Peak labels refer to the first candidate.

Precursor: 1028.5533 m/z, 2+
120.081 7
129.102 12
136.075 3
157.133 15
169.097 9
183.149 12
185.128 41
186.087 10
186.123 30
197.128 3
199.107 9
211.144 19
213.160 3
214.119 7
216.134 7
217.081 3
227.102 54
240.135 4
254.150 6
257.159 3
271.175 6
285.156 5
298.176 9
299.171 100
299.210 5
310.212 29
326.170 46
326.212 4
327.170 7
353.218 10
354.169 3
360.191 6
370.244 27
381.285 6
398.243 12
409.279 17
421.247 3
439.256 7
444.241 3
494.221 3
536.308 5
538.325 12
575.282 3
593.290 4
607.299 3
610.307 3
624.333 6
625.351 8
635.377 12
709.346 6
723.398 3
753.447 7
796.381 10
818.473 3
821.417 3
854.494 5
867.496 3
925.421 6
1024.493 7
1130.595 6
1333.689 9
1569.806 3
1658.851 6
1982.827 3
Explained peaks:
* 709.346 = y6
* 796.381 = y7 +S
* 925.421 = y8 +E
* 1024.493 = y9 +V
* 1333.689 = y12 +PLV
* 1658.851 = y15 +PEV
* 185.128 = b2 +IA
* 299.171 = b3 +N
* 398.243 = b4 +V
* 624.333 = b6 +PE
* 723.398 = b7 +V
* 186.087 = y2-H2O
* 610.307 = y11-NH3^2+
* 821.417 = y15-NH3^2+
* 607.299 = b6-NH3
* 157.133 = a2
* 271.175 = a3
* 370.244 = a4
* 285.156 = internal-ANV
* 310.212 = internal-VPL
* 326.170 = internal-VPE
* 409.279 = internal-VPLV
* 439.256 = internal-EVPL
* 444.241 = internal-VESK
* 536.308 = internal-PEVPL
* 538.325 = internal-PLVVE
* 625.351 = internal-PLVVES
* 635.377 = internal-PEVPLV
* 120.081 = F immonium
Possible peptides:
1. IANVPEVPLVVESKTFENA, 0.99
Modified residues: none | Intensity explained: 60% | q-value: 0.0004 | Observed mass: 2055.092 Da | Stretches of unproven order: I1-A2, P5-E6, P8-V10, K14-A19

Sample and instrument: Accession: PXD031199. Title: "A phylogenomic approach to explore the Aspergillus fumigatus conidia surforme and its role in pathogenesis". Conditions of this sample: material: conidial surface peptides (trypsin shaving); medium: potato dextrose agar. Enzyme: trypsin. Instrument for these spectra: Q Exactive HF.